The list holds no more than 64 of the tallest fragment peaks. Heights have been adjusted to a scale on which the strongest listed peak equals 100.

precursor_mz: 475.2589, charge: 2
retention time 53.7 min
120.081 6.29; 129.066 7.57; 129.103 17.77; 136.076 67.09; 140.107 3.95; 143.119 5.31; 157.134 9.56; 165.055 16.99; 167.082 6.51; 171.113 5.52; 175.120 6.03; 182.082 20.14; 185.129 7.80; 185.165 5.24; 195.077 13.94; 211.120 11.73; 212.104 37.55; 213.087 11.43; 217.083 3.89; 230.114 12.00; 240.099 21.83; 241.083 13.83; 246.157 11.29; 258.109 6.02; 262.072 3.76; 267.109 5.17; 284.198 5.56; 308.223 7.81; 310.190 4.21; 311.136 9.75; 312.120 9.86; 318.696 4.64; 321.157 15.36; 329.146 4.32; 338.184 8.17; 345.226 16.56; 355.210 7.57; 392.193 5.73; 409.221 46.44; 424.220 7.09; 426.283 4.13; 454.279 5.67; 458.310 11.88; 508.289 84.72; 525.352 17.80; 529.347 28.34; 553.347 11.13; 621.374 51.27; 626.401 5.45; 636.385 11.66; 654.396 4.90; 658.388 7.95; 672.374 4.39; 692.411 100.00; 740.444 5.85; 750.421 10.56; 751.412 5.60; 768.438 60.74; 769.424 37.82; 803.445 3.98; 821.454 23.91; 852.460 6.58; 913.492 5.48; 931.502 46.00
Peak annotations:
182.082 → y1
338.184 → y2
409.221 → y3
508.289 → y4
621.374 → y5
692.411 → y6
821.454 → y7
258.109 → b2
329.146 → b3
768.438 → b7
321.157 → y2-NH3
392.193 → y3-NH3
803.445 → y7-H2O
240.099 → b2-H2O
241.083 → b2-NH3
311.136 → b3-H2O
312.120 → b3-NH3
424.220 → b4-H2O
750.421 → b7-H2O
751.412 → b7-NH3
230.114 → a2
740.444 → a7
143.119 → internal VA-CO
157.134 → internal AL-CO
171.113 → internal VA
185.129 → internal AL
284.198 → internal ALV
136.076 → imm. Y
Best match: QEALVARY [very strong]
Formula: C42H68N12O13 | Precursor error: +0.4 ppm | Share of listed intensity explained: 60% | Cleavages seen: 7 of 7 | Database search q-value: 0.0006 | Source protein: Spectrin alpha chain, non-erythrocytic 1 (SPTAN1, Q13813) | Taxon: Homo sapiens | Measured neutral mass: 948.503 Da | Stretches of unproven order: none

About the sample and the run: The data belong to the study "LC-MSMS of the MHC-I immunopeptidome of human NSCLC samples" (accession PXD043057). The sample was obtained from Homo sapiens. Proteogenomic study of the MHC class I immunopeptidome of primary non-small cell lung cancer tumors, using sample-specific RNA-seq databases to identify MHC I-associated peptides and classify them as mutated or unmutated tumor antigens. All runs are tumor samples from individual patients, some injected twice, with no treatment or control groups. Sample conditions: material: lung tumor tissue; clinical group: non-small cell lung carcinoma; extract: MHC class I immunoprecipitation (W6/32), eluted peptides. Protease digestion: not performed. Instrument for these spectra: orbitrap.